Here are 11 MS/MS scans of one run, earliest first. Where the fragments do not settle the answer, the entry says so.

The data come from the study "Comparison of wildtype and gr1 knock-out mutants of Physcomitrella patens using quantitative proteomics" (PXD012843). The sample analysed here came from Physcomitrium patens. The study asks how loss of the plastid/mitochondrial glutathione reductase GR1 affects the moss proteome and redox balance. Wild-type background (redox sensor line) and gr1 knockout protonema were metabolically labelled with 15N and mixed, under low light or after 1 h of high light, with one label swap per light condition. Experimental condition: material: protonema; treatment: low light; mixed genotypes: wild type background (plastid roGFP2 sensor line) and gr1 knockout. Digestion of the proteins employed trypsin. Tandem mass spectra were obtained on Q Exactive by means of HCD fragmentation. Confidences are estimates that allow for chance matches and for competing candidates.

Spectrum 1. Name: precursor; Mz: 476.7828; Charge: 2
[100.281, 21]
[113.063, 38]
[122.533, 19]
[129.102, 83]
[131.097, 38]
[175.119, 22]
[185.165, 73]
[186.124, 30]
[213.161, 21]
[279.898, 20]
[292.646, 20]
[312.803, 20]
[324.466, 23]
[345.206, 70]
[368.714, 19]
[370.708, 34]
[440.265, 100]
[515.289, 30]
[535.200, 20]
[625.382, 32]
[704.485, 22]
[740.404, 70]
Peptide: LVDGKPPAR
Confidence in the match: 99%
Calculated mass: 951.5502 Da
Share of listed intensity explained: 55%
Bond coverage: 4 of 8
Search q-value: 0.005
Fragment assignments:
| m/z | ion |
|---|---|
| 175.119 | y1 |
| 185.165 | a2 |
| 186.124 | int GK |
| 213.161 | b2 |
| 345.206 | b7-H2O²⁺ |
| 370.708 | y7²⁺ |
| 440.265 | y4 |
| 625.382 | y6 |
| 740.404 | y7 |

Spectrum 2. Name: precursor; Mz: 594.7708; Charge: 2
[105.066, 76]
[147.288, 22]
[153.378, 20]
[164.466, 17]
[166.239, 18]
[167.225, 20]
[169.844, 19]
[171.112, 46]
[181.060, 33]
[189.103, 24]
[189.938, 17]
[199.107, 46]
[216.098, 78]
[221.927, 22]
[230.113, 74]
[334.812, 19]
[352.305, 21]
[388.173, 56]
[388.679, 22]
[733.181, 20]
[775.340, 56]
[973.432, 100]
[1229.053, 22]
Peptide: SQPTPQDEMR
Confidence in the match: 50%
Fragment assignments:
| m/z | ion |
|---|---|
| 216.098 | b2 |
| 388.173 | y6²⁺ |
| 775.340 | y6 |
| 973.432 | y8 |

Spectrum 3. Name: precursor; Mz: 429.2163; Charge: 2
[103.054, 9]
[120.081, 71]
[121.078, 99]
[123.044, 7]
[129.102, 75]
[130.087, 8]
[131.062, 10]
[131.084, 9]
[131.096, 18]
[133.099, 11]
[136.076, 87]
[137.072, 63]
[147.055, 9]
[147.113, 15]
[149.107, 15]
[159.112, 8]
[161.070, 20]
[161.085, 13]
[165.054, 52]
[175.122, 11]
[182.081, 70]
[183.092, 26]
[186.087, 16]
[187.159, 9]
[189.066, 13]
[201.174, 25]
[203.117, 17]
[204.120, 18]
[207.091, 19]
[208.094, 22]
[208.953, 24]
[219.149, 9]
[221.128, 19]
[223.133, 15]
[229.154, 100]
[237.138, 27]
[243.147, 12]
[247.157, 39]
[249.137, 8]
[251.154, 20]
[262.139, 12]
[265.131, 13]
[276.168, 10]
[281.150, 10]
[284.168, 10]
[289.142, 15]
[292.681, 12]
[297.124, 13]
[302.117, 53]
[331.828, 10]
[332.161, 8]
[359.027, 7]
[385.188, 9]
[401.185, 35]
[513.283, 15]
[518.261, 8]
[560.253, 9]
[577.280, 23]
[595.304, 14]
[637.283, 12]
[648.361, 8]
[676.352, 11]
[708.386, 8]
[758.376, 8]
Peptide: not identified

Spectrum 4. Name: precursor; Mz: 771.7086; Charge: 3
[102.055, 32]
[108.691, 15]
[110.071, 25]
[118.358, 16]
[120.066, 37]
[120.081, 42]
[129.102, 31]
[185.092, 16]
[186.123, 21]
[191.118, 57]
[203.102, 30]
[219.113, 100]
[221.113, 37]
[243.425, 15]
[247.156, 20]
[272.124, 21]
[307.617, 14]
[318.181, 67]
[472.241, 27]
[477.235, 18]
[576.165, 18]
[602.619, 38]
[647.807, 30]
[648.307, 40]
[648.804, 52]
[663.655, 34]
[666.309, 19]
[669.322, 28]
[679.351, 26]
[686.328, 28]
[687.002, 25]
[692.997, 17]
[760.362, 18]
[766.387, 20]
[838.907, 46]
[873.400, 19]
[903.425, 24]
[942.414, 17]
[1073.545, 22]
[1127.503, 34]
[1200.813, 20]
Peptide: AFVIHEAEDDLGKGGHELSSTT
Confidence in the match: 90%
Calculated mass: 2312.0921 Da
Share of listed intensity explained: 49%
Bond coverage: 8 of 21
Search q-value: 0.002
Fragment assignments:
| m/z | ion |
|---|---|
| 102.055 | y1-H2O |
| 110.071 | H immonium |
| 120.066 | y1 |
| 120.081 | F immonium |
| 186.123 | int GK |
| 191.118 | a2 |
| 203.102 | y2-H2O |
| 219.113 | b2 |
| 221.113 | y2 |
| 318.181 | b3 |
| 679.351 | b6-H2O |
| 838.907 | b16²⁺ |
| 873.400 | y17²⁺ |
| 903.425 | b17²⁺ |
| 1127.503 | b10 |

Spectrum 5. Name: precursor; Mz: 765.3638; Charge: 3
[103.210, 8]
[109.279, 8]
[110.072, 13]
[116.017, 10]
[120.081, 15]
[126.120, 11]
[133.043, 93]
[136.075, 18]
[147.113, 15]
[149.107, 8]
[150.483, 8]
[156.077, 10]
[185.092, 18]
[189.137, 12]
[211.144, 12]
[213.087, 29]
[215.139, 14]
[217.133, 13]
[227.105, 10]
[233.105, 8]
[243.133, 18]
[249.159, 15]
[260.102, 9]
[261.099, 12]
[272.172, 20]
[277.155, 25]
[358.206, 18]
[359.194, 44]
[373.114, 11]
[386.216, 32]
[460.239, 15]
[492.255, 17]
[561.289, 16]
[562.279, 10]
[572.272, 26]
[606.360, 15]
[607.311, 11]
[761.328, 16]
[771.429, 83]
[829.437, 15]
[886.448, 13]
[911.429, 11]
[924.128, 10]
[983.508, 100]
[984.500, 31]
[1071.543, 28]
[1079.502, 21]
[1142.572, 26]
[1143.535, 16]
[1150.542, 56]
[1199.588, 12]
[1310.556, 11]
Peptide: LELIHADDDGAC[+57.0215]PDPLTTPDK isolated at M+1
Confidence in the match: 99%
Calculated mass: 2292.0580 Da
Share of listed intensity explained: 62%
Bond coverage: 11 of 20
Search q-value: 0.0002
Protein: Purple acid phosphatase (LOC112275952, A0A7I4FFY1)
Fragment assignments:
| m/z | ion |
|---|---|
| 110.072 | H immonium |
| 133.043 | C(cam) immonium |
| 147.113 | y1 |
| 185.092 | int PD-CO |
| 211.144 | int PL |
| 213.087 | int PD |
| 215.139 | a2 |
| 243.133 | b2 |
| 359.194 | y3 |
| 386.216 | y7²⁺ |
| 460.239 | y4 |
| 492.255 | y9²⁺ |
| 561.289 | y5 |
| 572.272 | y10²⁺ |
| 606.360 | b5 |
| 771.429 | y7 |
| 886.448 | y8 |
| 983.508 | y9 |
| 1079.502 | b10 |
| 1143.535 | y10 |
| 1150.542 | b11 |
| 1310.556 | b12 |

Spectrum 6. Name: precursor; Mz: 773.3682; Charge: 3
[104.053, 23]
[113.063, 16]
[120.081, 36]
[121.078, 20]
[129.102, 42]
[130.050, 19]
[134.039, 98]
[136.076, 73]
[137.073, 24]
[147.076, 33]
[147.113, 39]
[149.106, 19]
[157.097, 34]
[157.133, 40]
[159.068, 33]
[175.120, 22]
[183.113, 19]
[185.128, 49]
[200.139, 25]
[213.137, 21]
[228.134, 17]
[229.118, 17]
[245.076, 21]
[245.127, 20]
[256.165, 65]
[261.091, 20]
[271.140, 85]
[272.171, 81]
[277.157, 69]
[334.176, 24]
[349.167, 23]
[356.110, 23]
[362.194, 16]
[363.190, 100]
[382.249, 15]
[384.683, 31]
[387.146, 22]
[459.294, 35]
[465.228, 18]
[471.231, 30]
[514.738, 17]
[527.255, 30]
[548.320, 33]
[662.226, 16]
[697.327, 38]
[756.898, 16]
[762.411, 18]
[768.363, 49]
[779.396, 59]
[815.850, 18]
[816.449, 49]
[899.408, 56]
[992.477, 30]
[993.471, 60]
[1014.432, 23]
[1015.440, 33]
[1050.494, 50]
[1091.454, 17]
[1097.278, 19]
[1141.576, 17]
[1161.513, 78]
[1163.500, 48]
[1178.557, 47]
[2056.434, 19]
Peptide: RAENPEAMEEDEVEEVAQIK isolated at M+2
Confidence in the match: 90%
Calculated mass: 2315.0587 Da
Share of listed intensity explained: 19%
Bond coverage: 7 of 19
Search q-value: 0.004
Fragment assignments:
| m/z | ion |
|---|---|
| 104.053 | M immonium |
| 129.102 | y1-H2O |
| 147.113 | y1 |
| 349.167 | b6²⁺ |
| 384.683 | b7²⁺ |
| 459.294 | y4 |
| 471.231 | b4 |
| 697.327 | b6 |
| 768.363 | b7 |
| 816.449 | y7 |
| 899.408 | b8 |
| 1141.576 | y10-H2O |

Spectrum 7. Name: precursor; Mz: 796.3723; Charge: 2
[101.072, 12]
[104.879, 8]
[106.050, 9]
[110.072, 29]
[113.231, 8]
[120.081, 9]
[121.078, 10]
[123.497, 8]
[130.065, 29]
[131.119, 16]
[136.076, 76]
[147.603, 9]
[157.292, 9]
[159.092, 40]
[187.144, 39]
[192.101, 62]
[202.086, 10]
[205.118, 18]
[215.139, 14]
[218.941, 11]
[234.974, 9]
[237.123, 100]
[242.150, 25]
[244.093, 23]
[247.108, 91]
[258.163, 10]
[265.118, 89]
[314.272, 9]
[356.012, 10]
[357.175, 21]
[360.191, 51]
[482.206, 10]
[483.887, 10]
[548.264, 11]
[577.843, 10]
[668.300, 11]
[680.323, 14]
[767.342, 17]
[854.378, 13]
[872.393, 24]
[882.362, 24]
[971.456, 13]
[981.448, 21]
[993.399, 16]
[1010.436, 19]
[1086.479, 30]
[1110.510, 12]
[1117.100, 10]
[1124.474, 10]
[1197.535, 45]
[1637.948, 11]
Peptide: YTIQDVDAHTGWVS
Confidence in the match: 90%
Calculated mass: 1590.7314 Da
Share of listed intensity explained: 60%
Bond coverage: 6 of 13
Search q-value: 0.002
Fragment assignments:
| m/z | ion |
|---|---|
| 101.072 | Q immonium |
| 106.050 | y1 |
| 110.072 | H immonium |
| 136.076 | Y immonium |
| 159.092 | W immonium |
| 187.144 | int TI-CO |
| 205.118 | y2 |
| 215.139 | int TI |
| 237.123 | a2 |
| 242.150 | int IQ |
| 244.093 | int QD |
| 247.108 | b2-H2O |
| 265.118 | b2 |
| 357.175 | int IQD |
| 360.191 | b3-H2O |
| 854.378 | y8-H2O |
| 872.393 | y8 |
| 971.456 | y9 |
| 1086.479 | y10 |

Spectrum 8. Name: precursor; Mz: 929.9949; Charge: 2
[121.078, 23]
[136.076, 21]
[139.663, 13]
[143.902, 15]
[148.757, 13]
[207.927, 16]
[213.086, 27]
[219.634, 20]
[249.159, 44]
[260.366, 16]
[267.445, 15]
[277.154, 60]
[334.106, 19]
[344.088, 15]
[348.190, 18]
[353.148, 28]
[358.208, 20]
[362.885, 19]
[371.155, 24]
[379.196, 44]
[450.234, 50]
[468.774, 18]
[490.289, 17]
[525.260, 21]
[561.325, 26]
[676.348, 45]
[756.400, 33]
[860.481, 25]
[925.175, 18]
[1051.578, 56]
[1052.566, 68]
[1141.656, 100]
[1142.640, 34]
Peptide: LYAPDSAPALAIN[+0.9840]ATIEK
Confidence in the match: 45%
Also possible: LYAPDSAPALALN[+0.9840]ATIEK [45%]
These differ only by I and L, which have the same mass.
Fragment assignments, taking the likeliest candidate:
| m/z | ion |
|---|---|
| 136.076 | Y immonium |
| 249.159 | a2 |
| 277.154 | b2 |
| 348.190 | b3 |
| 371.155 | int APDS |
| 490.289 | y4 |
| 561.325 | y5 |
| 676.348 | y6 |
| 756.400 | y15²⁺ |
| 860.481 | y8 |
| 1141.656 | y11 |

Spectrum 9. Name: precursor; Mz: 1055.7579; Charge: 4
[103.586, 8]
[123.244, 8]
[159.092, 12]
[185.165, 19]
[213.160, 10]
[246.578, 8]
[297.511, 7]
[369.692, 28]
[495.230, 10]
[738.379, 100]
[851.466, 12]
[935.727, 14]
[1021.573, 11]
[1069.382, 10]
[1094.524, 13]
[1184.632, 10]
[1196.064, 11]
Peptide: IVGPNATGETC[+57.0215]HIVIDHGGQMPYWEGQSYGIIPPGENPK isolated at M+1
Confidence in the match: 55%
Fragment assignments:
| m/z | ion |
|---|---|
| 159.092 | W immonium |
| 185.165 | a2 |
| 213.160 | b2 |
| 369.692 | y7²⁺ |
| 738.379 | y7 |
| 851.466 | y8 |
| 1021.573 | y10 |
| 1094.524 | b21²⁺ |
| 1184.632 | y11 |

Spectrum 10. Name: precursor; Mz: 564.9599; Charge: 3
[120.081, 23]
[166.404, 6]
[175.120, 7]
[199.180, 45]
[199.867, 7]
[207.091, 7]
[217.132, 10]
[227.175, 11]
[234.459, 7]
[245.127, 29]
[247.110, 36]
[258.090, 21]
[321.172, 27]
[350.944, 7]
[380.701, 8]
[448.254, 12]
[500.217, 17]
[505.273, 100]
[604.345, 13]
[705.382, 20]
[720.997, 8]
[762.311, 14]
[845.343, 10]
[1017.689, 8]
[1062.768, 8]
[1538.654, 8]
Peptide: LIPC[+57.0215]IEFDTVGSVSR
Confidence in the match: 90%
Calculated mass: 1691.8553 Da
Share of listed intensity explained: 66%
Bond coverage: 6 of 14
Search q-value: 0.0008
Fragment assignments:
| m/z | ion |
|---|---|
| 120.081 | F immonium |
| 175.120 | y1 |
| 199.180 | a2 |
| 227.175 | b2 |
| 245.127 | y2-NH3 |
| 258.090 | int PC[+57.0215] |
| 448.254 | y4 |
| 500.217 | int PC[+57.0215]IE |
| 505.273 | y5 |
| 604.345 | y6 |
| 705.382 | y7 |
| 762.311 | int PC[+57.0215]IEFD |

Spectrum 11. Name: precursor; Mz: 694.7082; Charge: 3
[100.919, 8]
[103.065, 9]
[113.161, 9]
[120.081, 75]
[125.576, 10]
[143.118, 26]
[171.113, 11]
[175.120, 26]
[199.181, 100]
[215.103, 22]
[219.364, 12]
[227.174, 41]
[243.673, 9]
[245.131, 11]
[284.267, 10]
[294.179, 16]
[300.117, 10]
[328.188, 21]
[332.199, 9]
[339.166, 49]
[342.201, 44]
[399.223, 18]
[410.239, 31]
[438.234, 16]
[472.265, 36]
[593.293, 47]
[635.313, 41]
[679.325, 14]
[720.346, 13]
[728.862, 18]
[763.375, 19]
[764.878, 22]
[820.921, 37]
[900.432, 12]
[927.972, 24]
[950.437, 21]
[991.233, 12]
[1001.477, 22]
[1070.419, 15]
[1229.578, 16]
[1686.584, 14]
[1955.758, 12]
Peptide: LIDVLAVQDITHQPFSER isolated at M+1
Confidence in the match: 99%
Calculated mass: 2080.0953 Da
Share of listed intensity explained: 61%
Bond coverage: 11 of 17
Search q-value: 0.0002
Protein: ACT domain-containing protein (LOC112275206, A0A2K1IM05)
Fragment assignments:
| m/z | ion |
|---|---|
| 120.081 | F immonium |
| 143.118 | int AV-CO |
| 171.113 | int AV |
| 175.120 | y1 |
| 199.181 | a2 |
| 215.103 | int DV |
| 227.174 | b2 |
| 328.188 | int IDV |
| 342.201 | b3 |
| 399.223 | int DVLA |
| 635.313 | y5 |
| 679.325 | y11²⁺ |
| 720.346 | y12-NH3²⁺ |
| 728.862 | y12²⁺ |
| 763.375 | y6 |
| 820.921 | y14²⁺ |
| 900.432 | y7 |
| 927.972 | y16²⁺ |
| 1001.477 | y8 |
| 1229.578 | y10 |